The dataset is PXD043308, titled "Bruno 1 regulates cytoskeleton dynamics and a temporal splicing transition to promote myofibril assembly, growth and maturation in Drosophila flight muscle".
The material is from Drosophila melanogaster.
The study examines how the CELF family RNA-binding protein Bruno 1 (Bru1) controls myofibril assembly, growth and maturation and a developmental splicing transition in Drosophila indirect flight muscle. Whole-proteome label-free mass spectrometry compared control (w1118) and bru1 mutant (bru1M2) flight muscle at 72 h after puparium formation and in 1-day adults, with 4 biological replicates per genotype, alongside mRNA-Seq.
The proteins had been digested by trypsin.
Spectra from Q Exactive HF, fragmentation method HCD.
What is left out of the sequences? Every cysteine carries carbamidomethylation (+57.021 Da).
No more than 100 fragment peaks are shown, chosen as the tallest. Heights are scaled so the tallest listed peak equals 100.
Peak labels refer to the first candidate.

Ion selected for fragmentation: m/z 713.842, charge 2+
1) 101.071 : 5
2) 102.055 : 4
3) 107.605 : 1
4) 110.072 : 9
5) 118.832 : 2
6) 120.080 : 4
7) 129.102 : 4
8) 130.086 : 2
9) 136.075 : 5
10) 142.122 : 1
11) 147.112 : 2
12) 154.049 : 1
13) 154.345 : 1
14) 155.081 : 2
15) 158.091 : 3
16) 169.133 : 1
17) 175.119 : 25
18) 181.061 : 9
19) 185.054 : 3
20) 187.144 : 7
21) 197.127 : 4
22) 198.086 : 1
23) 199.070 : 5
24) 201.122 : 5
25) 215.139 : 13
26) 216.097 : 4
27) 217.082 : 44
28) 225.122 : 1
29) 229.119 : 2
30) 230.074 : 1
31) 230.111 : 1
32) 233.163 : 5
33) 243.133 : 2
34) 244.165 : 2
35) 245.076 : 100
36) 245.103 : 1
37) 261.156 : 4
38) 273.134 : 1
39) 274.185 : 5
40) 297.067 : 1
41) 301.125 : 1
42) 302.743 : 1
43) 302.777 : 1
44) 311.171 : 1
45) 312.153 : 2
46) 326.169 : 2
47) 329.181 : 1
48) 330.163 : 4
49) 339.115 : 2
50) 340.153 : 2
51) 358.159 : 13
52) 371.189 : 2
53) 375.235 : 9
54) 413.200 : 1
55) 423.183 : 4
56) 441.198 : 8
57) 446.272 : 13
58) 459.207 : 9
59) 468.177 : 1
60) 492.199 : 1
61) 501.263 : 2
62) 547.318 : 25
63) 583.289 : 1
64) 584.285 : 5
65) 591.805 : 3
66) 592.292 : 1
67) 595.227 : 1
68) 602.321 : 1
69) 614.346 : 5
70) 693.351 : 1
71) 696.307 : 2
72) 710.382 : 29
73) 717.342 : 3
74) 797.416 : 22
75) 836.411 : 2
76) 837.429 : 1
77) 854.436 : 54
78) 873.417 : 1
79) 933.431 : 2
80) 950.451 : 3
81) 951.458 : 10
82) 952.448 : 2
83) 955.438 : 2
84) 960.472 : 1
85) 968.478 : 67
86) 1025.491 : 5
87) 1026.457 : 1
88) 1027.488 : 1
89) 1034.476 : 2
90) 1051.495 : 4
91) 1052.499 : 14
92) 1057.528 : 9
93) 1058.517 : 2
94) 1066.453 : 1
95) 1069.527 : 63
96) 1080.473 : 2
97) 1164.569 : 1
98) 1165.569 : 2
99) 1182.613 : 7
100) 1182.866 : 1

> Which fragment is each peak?
immonium E = 102.055; immonium Y = 136.075; y1-NH3 = 158.091; y1 = 175.119; internal LT-CO = 187.144; internal LT-H2O = 197.127; internal TN-H2O = 198.086; internal TV = 201.122; internal LT = 215.139; internal TN = 216.097; a2 = 217.082; internal EL-H2O = 225.122; internal EL = 243.133; b2 = 245.076; y2 = 274.185; internal LTN-H2O = 311.171; internal LTN = 329.181; a3 = 330.163; b3-H2O = 340.153; b3 = 358.159; y3 = 375.235; b4-H2O = 441.198; y4 = 446.272; b4 = 459.207; y5 = 547.318; y11-NH3^2+ = 583.289; y11^2+ = 591.805; y6-NH3 = 693.351; y6 = 710.382; y7 = 797.416; y8 = 854.436; y9-NH3 = 951.458; y9 = 968.478; y10-NH3 = 1052.499; y10 = 1069.527; y11 = 1182.613

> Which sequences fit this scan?
DELTNGSYTATVR
Match confidence: 0.99
Close rivals: none

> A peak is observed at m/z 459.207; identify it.
The signal at m/z 459.207 corresponds to b4, namely the first 4 residues (DELT), charge 1+.

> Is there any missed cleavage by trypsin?
Missed sites: 0.

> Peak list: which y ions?
y1, y2, y3, y4, y5, y6, y7, y8, y9, y10 and y11.